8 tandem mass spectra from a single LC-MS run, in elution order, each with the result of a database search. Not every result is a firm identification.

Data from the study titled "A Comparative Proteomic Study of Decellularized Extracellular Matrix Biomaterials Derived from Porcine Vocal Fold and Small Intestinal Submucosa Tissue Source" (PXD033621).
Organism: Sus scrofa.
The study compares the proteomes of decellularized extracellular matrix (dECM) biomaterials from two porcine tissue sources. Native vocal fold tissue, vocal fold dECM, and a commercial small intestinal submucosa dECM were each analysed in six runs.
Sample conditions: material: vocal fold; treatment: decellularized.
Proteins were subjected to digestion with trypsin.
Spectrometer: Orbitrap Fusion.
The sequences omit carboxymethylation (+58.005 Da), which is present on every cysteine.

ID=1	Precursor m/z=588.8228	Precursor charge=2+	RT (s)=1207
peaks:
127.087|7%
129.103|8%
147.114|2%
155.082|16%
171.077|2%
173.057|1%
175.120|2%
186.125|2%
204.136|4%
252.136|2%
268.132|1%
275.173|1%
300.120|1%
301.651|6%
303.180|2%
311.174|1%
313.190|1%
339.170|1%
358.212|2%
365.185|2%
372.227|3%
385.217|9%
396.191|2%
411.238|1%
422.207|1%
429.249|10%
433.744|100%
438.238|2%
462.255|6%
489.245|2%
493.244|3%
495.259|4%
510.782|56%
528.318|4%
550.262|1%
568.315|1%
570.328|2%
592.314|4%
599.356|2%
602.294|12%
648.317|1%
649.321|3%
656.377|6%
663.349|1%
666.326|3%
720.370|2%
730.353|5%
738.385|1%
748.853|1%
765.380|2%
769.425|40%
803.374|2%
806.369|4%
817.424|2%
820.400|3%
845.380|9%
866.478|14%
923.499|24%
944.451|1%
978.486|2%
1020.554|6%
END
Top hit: not identified

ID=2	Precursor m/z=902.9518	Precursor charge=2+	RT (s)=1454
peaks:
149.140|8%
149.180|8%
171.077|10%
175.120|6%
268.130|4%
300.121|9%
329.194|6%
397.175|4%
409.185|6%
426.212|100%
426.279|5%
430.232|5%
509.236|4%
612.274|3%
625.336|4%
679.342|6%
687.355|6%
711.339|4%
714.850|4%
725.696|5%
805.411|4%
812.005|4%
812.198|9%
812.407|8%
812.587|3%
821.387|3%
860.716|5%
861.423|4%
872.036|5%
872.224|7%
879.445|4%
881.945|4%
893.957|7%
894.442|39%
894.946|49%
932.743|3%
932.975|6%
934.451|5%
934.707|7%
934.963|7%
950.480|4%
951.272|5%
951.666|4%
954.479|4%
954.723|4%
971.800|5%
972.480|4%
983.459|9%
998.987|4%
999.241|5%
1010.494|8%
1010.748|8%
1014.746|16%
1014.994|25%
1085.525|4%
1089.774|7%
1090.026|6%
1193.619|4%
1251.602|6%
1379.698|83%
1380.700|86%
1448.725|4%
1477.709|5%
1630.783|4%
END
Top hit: no reliable match

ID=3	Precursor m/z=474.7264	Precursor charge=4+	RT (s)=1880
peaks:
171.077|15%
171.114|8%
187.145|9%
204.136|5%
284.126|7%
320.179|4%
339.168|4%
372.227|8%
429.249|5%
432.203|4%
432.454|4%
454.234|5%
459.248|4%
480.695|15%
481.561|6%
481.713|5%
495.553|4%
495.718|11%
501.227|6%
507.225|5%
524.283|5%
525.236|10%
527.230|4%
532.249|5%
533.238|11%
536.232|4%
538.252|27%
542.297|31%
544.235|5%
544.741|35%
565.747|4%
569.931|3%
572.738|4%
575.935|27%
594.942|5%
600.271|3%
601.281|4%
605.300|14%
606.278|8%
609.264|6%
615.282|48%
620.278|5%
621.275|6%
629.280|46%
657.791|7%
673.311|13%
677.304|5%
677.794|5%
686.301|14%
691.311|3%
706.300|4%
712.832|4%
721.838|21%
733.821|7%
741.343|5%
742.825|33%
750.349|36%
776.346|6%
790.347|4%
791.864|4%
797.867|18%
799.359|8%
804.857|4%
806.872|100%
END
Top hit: unidentified

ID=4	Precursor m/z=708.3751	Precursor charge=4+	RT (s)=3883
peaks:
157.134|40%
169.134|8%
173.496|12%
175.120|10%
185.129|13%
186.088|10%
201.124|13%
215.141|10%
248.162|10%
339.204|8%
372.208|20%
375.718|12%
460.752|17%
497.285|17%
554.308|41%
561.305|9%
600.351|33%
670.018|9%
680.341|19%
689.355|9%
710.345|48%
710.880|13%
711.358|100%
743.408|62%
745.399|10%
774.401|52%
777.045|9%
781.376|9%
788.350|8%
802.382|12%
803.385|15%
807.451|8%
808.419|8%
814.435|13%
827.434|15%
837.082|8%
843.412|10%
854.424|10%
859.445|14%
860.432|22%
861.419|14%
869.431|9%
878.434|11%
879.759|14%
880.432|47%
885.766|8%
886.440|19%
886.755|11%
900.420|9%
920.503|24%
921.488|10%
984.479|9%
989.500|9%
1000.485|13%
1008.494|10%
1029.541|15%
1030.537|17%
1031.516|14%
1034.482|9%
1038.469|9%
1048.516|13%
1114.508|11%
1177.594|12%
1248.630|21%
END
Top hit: unassigned

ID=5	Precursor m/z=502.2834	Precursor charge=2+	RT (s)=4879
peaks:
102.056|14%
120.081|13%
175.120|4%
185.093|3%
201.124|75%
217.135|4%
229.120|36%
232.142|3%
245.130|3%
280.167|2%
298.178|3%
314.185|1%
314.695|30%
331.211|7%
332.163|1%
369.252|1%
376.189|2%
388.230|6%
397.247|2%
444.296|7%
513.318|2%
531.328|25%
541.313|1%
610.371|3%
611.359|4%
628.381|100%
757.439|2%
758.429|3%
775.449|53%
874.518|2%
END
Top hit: no reliable match

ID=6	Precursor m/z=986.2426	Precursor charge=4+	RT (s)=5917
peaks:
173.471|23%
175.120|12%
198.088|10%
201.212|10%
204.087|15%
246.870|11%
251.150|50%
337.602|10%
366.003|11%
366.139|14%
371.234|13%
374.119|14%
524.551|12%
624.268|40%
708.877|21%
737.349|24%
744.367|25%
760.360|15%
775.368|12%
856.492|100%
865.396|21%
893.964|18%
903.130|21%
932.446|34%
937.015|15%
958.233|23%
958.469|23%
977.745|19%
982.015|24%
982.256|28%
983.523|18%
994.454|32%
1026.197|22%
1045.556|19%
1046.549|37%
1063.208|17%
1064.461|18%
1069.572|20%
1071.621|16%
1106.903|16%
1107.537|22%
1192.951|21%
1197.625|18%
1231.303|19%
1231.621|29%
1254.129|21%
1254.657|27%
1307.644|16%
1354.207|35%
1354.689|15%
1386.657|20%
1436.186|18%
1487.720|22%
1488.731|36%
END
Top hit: no peptide assigned

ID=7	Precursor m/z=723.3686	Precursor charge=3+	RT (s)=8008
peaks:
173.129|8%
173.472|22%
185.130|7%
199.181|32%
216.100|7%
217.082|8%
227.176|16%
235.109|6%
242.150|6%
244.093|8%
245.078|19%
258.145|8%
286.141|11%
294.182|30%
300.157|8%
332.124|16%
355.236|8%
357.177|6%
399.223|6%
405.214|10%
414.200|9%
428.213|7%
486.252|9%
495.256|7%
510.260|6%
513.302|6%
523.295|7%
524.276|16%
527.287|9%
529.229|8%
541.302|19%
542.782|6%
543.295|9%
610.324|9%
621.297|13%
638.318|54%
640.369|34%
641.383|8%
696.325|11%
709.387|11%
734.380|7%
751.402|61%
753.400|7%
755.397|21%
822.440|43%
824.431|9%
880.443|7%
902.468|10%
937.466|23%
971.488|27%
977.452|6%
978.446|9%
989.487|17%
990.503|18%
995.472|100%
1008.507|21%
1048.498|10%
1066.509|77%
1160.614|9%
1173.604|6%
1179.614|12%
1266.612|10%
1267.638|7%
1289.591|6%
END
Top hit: no peptide assigned

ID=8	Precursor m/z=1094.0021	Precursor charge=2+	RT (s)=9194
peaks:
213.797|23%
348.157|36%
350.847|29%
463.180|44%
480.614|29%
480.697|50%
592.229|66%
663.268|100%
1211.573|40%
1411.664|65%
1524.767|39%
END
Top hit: unidentified